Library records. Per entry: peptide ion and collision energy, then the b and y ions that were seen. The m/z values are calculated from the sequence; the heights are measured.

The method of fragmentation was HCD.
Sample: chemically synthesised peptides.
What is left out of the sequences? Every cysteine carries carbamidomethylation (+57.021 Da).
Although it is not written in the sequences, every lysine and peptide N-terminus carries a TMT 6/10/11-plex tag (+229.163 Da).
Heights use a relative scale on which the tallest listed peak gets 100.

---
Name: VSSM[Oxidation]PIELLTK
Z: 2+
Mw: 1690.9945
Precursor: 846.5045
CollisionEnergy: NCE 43
masses: [329.2386, 376.2757, 416.2707, 477.3234, 503.3027, 590.4075, 650.3381, 682.3889, 703.4915, 832.5341, 860.4749, 945.6182, 989.5175, 1042.6710]
heights: [100, 86, 63, 77, 81, 37, 12, 1, 24, 14, 1, 3, 2, 14]
annotation: ["b1", "y1", "b2", "y2", "b3", "y3", "b4", "y10^2", "y4", "y5", "b6", "y6", "b7", "y7"]

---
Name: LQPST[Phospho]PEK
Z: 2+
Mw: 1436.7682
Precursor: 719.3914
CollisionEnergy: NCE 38
masses: [343.2543, 376.2757, 471.3128, 505.3183, 568.3656, 602.3711, 655.3976]
heights: [50, 38, 98, 3, 4, 100, 29]
annotation: ["b1", "y1", "b2", "y2", "b3", "y3", "b4"]

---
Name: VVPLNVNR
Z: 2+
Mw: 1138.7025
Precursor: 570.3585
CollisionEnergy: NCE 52
masses: [175.1190, 289.1619, 329.2386, 388.2303, 406.2429, 428.3070, 502.2732, 525.3598, 615.3573, 638.4438, 712.4100, 752.4868, 811.4785]
heights: [53, 9, 100, 6, 1, 95, 4, 4, 3, 8, 7, 3, 2]
annotation: ["y1", "y2", "b1", "y3", "y7^2", "b2", "y4", "b3", "y5", "b4", "y6", "b5", "y7"]

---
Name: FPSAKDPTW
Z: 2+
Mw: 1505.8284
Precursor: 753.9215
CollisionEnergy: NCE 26
masses: [377.2386, 403.1976, 495.3128, 552.8263, 565.8058, 601.3527, 651.8765, 875.4824, 946.5195, 1104.6454, 1130.6044]
heights: [24, 3, 2, 100, 7, 1, 10, 2, 1, 3, 20]
annotation: ["b1", "y3", "b5^2", "b6^2", "y8^2", "b7^2", "b8^2", "y5", "y6", "b6", "y8"]

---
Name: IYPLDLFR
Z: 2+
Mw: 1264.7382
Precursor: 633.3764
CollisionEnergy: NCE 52
masses: [175.1190, 322.1874, 343.2543, 435.2714, 506.3176, 550.2984, 603.3704, 663.3824, 716.4544, 760.4352, 831.4814, 923.4985]
heights: [100, 16, 85, 60, 77, 6, 3, 2, 4, 7, 15, 3]
annotation: ["y1", "y2", "b1", "y3", "b2", "y4", "b3", "y5", "b4", "y6", "b5", "y7"]

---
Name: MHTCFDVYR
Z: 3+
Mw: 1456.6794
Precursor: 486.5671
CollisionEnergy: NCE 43
masses: [175.1190, 249.6384, 300.1623, 338.1823, 361.2107, 380.1776, 437.2507, 498.2696, 511.2253, 552.2776, 599.3173, 699.3461, 859.3767, 960.4244]
heights: [42, 25, 13, 17, 100, 3, 46, 37, 2, 26, 4, 15, 8, 2]
annotation: ["y1", "b2^2", "b3^2", "y2", "b1", "b4^2", "y3", "b2", "b6^2", "y4", "b3", "y5", "y6", "y7"]